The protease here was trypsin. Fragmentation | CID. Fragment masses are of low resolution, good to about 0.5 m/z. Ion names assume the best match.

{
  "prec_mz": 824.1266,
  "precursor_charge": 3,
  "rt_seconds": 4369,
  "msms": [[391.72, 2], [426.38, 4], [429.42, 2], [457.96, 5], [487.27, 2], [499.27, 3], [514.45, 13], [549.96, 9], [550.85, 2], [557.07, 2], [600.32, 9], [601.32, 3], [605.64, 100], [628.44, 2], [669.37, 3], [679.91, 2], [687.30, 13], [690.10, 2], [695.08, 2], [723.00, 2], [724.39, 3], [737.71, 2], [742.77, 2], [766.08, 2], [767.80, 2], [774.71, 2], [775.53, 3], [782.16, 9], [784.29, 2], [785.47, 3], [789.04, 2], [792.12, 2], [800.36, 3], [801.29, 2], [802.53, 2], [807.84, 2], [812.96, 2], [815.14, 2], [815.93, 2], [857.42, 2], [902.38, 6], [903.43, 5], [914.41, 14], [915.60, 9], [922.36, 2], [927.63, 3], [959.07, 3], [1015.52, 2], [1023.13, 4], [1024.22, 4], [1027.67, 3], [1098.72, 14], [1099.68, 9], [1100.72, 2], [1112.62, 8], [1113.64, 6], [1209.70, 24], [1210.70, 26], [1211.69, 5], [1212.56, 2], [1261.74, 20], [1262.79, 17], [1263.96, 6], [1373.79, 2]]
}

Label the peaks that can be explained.
y4+ 426.38
y8+ 902.38
y9+ +L 1015.52
y10+ +P 1112.62
y11+ +P 1209.70
y11++ 605.64
b3+ +[TMT6plex]-EQI 600.32
b4+ +S 687.30
b5+ +I 800.36
b7+ +GG 914.41
b8+ +L 1027.67
b8++ 514.45
b9+ +A 1098.72
b9++ 549.96
b10+ +Y 1261.74
b17++ 1023.13
b4-H2O+ 669.37
b3+ iso1 601.32
b7+ iso1 915.60
b9+ iso1 1099.68
y10+ iso1 1113.64
b10+ iso1 1262.79

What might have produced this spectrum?
[TMT6plex]-EQISIGGLAYPPLPLHEGPPR (almost certain, 99%)

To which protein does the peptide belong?
Kinase D-interacting substrate of 220 kDa (KIDINS220, Q9ULH0), residues 1070 to 1090.

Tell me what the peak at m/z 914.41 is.
mz=914.41; ion=b7+; description=the first 7 residues (EQISIGG), charge 1+

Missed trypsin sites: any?
None.

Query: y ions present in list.
y4, y8, y9, y10 and y11.